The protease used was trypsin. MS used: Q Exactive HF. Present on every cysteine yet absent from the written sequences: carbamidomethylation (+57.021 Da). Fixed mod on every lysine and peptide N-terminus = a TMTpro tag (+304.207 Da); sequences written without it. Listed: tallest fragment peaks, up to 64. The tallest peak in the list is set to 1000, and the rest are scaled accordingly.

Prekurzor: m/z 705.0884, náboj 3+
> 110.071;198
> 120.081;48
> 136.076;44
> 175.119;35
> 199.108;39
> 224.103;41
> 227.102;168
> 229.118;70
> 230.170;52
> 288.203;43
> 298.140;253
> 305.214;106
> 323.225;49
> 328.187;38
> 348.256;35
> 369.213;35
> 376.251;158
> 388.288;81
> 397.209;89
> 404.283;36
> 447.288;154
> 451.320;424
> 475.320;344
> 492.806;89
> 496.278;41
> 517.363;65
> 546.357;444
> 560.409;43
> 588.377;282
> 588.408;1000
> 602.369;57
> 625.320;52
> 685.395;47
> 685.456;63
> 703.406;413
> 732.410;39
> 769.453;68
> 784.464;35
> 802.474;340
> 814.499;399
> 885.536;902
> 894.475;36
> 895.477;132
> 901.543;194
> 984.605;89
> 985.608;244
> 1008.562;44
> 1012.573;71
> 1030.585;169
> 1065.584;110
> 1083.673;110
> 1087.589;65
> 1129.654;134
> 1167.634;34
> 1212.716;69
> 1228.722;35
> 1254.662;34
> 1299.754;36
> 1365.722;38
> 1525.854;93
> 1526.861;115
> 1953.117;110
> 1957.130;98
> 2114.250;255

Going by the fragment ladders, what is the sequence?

For precursor m/z 705.0884 and charge 3+: neutral mass 2112.243 Da.

y ions, from the C-terminus, starting at water plus a proton (19.018):
y1 451.320: +432.302 = K(+304.21)
y2 588.377: +137.057 = H
y3 703.406: +115.029 = D
y4 802.474: +99.068 = V
y5 901.543: +99.069 = V
y6 1030.585: +129.042 = E
y7 1129.654: +99.069 = V
y8 1228.722: +99.068 = V
y9 1299.754: +71.032 = A
Subtract the last y ion from the whole peptide (MH+): 813.50 = a gap of unknown composition

The b ions, taken from the N-terminus, build up from a proton (1.007):
b1 376.251: +375.244 = A with the terminal +304.21
b2 475.320: +99.069 = V
b3 588.408: +113.088 = L/I
b4 685.456: +97.048 = P
b5 814.499: +129.043 = E
b6 885.536: +71.037 = A
b7 984.605: +99.069 = V
b8 1083.673: +99.068 = V
b9 1212.716: +129.043 = E

The peptide AVIPEAVVEVVDHK is the match, with a theoretical mass of 2112.244 Da. The steps do not tell L from I, so the letters chosen there are not shown by the ladders.

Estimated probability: 0.99
Annotated peaks: H immonium (110.071) | int. PE-CO (199.108) | int. PE (227.102) | int. VE (229.118) | int. PEA (298.140) | cleaved tag (305.214) | int. VVE (328.187) | a(1) (348.256) | b(1) (376.251) | int. PEAV (397.209) | y(1) (451.320) | b(2) (475.320) | int. PEAVV (496.278) | a(3) (560.409) | y(2) (588.377) | b(3) (588.408) | int. PEAVVE (625.320) | y(3)-H2O (685.395) | b(4) (685.456) | y(3) (703.406) | y(4)-H2O (784.464) | y(4) (802.474) | b(5) (814.499) | b(6) (885.536) | y(5) (901.543) | b(7) (984.605) | y(6)-H2O (1012.573) | y(6) (1030.585) | b(8) (1083.673) | y(7) (1129.654) | b(9) (1212.716) | y(8) (1228.722) | y(9) (1299.754)